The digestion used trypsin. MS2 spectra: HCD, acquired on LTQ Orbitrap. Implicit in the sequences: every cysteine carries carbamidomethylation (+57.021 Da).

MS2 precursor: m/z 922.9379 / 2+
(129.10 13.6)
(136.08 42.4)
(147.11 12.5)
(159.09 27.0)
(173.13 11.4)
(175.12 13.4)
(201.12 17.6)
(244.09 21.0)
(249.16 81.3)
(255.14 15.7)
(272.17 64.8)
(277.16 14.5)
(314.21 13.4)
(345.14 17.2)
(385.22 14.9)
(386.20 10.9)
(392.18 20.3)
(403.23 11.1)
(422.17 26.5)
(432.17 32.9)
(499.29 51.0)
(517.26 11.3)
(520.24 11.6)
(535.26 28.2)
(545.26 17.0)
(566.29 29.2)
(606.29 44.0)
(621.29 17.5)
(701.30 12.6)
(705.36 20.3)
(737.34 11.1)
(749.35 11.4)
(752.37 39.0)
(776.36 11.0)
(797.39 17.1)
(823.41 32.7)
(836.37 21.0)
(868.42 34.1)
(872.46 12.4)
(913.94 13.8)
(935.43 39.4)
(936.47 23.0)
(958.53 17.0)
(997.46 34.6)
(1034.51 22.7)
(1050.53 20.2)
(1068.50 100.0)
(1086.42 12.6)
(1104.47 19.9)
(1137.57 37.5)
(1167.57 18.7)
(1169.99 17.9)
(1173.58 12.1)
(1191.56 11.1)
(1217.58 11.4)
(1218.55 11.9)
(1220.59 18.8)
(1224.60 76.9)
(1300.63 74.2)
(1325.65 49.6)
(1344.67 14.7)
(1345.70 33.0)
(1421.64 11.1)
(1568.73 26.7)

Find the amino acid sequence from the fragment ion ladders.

A neutral mass of 1843.861 Da follows from the precursor at m/z 922.9379 with charge 2+.

The y-ion series, read from the C-terminus, with a start of 19.018 (water plus a proton):
y1 147.11: +128.09 = K
y3 422.17: +275.06 = maybe C(+57.02) + D; order not shown
y4 535.26: +113.09 = L/I
y5 606.29: +71.03 = A
y6 705.36: +99.07 = V
y7 868.42: +163.06 = Y
y8 997.46: +129.04 = E
y9 1068.50: +71.04 = A
y10 1167.57: +99.07 = V
y11 1224.60: +57.03 = G
y12 1325.65: +101.05 = T
y14 1568.73: +243.08 = maybe D + Q, or E + N; order not shown
Going from the last y ion to the whole peptide (MH+): 276.14 = maybe L/I + Y; order not shown

Start at 1.007 (a proton) and follow the b series from the N-terminus:
b2 277.16: +276.15 = maybe L/I + Y; order not shown
b3 392.18: +115.02 = D
b4 520.24: +128.06 = Q
b5 621.29: +101.05 = T

What the steps support is (276.15 Da)DQTGVAEYVAL(275.06 Da)K; they leave the rest open. L stands for leucine or isoleucine, which have the same mass.

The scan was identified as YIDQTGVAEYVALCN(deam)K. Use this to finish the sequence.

276.15 Da is YI, whose residues add up to 276.147.
275.06 Da is C(cam)N(deam), whose residues add up to 275.058.
The whole peptide comes to 1843.866 Da, against 1843.861 measured.

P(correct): 99%
Fragment assignments: 147.11 (y1), 422.17 (y3), 535.26 (y4), 606.29 (y5), 705.36 (y6), 868.42 (y7), 997.46 (y8), 1068.50 (y9), 1167.57 (y10), 1224.60 (y11), 1325.65 (y12), 1568.73 (y14), 277.16 (b2), 392.18 (b3), 520.24 (b4), 621.29 (b5), 129.10 (y1-18), 776.36 (y14-17^2), 249.16 (a2), 913.94 (prec-18^2), 244.09 (int(DQ)), 345.14 (int(DQT)), 136.08 (immonium Y)